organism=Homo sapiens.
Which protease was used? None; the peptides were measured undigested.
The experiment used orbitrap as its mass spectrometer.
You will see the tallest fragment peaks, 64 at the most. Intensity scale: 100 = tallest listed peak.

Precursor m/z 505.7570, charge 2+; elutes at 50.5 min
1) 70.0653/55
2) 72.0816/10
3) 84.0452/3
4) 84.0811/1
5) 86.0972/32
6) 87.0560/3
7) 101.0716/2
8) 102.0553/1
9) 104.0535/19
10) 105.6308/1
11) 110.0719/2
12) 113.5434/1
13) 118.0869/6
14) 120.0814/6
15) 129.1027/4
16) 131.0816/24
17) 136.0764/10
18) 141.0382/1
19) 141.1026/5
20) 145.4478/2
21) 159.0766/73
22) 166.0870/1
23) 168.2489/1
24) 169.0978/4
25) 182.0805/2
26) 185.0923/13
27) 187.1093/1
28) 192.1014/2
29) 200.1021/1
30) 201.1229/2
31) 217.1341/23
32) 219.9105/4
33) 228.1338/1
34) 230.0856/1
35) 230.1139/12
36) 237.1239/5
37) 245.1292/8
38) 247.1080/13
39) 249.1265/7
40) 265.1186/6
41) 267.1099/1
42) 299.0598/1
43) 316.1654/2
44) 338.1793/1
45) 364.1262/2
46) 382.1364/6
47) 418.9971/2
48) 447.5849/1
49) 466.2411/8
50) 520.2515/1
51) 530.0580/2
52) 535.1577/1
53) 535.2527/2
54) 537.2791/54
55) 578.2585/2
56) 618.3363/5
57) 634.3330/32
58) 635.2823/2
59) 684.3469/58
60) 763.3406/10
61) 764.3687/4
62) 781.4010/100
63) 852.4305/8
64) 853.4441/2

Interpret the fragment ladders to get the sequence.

Neutral precursor mass: 1009.499 Da, from m/z 505.7570 at charge 2+.

The y ions, taken from the C-terminus, build up from water plus a proton (19.018):
y1 182.0805: +163.0627 = Y
y2 338.1793: +156.0988 = R
y3 466.2411: +128.0618 = Q
y4 537.2791: +71.0380 = A
y5 684.3469: +147.0678 = F
y6 781.4010: +97.0541 = P
y7 852.4305: +71.0295 = A
From the end of the y ladder to the whole peptide (MH+): 158.08 = a gap that could be A + S, or G + T

b series, N-terminal residue first, counted from a proton (1.007):
b2 159.0766: +158.0693 = a gap that could be A + S, or G + T
b3 230.1139: +71.0373 = A

Sequence with mass gaps: <gap 158.0693>APFAQRY.

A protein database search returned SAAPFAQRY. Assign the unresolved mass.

158.0693 Da is SA, whose residues add up to 158.069.
Total: 1009.498 Da calculated, 1009.499 Da from the precursor.

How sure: 99%
Explained peaks: immonium P = 70.0653, immonium Q-17 = 84.0452, immonium Q = 101.0716, immonium F = 120.0814, a2 = 131.0816, immonium Y = 136.0764, int. AP-28 = 141.1026, b2 = 159.0766, int. AP = 169.0978, y1 = 182.0805, int. AQ = 200.1021, int. PF-28 = 217.1341, b3 = 230.1139, int. PF = 245.1292, int. APF = 316.1654, y2 = 338.1793, y3 = 466.2411, y4-17 = 520.2515, y4 = 537.2791, y5 = 684.3469, y6-17 = 764.3687, y6 = 781.4010, y7 = 852.4305